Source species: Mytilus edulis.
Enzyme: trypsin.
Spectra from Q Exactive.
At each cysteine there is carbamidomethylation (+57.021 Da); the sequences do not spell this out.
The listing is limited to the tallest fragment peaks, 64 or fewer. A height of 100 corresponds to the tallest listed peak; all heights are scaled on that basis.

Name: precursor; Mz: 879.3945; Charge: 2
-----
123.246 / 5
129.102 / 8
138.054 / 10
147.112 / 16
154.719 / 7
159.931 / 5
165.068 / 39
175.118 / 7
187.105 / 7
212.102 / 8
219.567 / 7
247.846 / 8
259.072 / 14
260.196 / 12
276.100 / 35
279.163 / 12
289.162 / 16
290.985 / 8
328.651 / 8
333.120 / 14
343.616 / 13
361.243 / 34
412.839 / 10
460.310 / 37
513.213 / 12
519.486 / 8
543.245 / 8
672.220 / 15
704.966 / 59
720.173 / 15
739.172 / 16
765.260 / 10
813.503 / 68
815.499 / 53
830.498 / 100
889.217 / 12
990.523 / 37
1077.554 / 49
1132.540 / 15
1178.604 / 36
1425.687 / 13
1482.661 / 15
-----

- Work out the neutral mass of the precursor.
  It is 1756.774 Da, since (m/z − 1.00728) × 2 gives that value.

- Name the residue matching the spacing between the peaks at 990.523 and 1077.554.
  Gap 87.031: serine (S), residue mass 87.032.

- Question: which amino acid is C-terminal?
  K = lysine.

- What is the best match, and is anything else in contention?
  1. M(+15.99)QGSCTSCPSSVVTLK, 0.99

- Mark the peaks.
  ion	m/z
y1-18	129.102
y1	147.112
int SV	187.105
b2-64	212.102
b2-17	259.072
y2	260.196
b2	276.100
b3	333.120
y3	361.243
y4	460.310
y8	830.498
y9	990.523
y10	1077.554
y11	1178.604

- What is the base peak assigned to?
  The signal at m/z 830.498 corresponds to y8, namely the last 8 residues (PSSVVTLK), charge 1+.

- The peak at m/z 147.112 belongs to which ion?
  The annotation at m/z 147.112 is y1, which stands for the last residue (K), charge 1+.